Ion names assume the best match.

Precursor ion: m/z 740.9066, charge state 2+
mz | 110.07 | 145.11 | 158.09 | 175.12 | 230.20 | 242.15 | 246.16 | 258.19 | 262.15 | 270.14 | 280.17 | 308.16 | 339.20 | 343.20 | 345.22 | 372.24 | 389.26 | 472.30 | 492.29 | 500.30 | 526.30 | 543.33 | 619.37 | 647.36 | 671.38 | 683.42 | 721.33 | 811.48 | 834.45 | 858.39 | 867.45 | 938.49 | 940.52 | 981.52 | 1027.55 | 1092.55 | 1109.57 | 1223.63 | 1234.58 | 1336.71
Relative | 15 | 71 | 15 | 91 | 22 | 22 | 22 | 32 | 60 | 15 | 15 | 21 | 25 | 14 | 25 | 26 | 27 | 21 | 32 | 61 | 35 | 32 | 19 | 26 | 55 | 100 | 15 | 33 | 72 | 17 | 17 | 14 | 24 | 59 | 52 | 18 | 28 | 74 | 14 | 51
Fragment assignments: 175.12 y(1), 345.22 y(3), 543.33 y(5), 671.38 y(7), 834.45 y(8), 981.52 y(9), 1109.57 y(10), 1223.63 y(11), 258.19 b(1), 372.24 b(2), 500.30 b(3), 647.36 b(4), 867.45 b(6), 938.49 b(7), 158.09 y(1)-NH3, 526.30 y(5)-NH3, 1092.55 y(10)-NH3, 230.20 a(1), 472.30 a(3), 619.37 a(4), 270.14 APT internal, 145.11 whole tag
Rank 1: [iTRAQ4plex]-INQFYGAPTAVR (very high, 99%)
Monoisotopic mass: 1479.7956 Da; Mass error: +2.1 ppm; Backbone bonds with an ion: 9 of 11; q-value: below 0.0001; Taxon: Mus musculus

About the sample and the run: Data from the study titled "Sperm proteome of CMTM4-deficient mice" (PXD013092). Sample from Mus musculus. Enzyme: trypsin. Acquired on Q Exactive.